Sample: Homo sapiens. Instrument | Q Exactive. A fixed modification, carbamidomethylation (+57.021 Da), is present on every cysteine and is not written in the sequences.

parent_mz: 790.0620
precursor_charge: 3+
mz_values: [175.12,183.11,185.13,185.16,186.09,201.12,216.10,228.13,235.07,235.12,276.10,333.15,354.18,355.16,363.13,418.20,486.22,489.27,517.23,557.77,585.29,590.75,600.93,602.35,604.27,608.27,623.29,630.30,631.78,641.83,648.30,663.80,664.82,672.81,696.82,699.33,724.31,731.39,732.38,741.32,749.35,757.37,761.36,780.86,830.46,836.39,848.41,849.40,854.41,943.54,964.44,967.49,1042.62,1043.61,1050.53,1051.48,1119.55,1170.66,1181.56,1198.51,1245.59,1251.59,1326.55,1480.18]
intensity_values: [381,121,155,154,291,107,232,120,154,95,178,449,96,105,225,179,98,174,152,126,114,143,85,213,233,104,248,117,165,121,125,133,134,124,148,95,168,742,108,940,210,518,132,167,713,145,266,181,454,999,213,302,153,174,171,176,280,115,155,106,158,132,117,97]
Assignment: KFEQDTSQSM[Oxidation]QVLVEIDQVK 0.99
Formula: C101H166N26O37S
Theoretical neutral mass: 2367.1628 Da
Intensity explained: 38%
Backbone bonds with an ion: 12 of 19
Observed mass: 2367.164 Da
Ion assignments: 363.13 (QSM[Oxidation] internal) | 486.22 (EIDQ internal) | 489.27 (y4) | 517.23 (b9-H2O++) | 590.75 (b10-H2O++) | 602.35 (y5) | 630.30 (b5-H2O) | 648.30 (b5) | 663.80 (b11++) | 731.39 (y6) | 749.35 (b6) | 761.36 (b13-NH3++) | 830.46 (y7) | 836.39 (b7) | 943.54 (y8) | 964.44 (b8) | 1042.62 (y9) | 1043.61 (y9 isotope) | 1051.48 (b9) | 1170.66 (y10) | 1198.51 (b10) | 1326.55 (b11)